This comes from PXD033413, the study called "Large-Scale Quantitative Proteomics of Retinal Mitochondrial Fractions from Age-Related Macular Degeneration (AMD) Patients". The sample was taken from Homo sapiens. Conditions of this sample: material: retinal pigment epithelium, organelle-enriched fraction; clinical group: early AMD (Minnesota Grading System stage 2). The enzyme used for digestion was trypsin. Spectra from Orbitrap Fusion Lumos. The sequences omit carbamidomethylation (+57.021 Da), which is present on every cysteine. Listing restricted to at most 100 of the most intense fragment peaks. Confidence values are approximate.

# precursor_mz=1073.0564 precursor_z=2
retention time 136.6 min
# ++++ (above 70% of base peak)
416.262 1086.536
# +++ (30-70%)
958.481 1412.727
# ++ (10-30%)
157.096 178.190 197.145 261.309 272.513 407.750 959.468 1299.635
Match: SNFSLAILNVGAPAAGMN(deam)AAVR
Conf.: 0.60
Peak annotations: 157.096 (int. VG), 416.262 (y4), 958.481 (y10), 1086.536 (y12), 1299.635 (y14), 1412.727 (y15)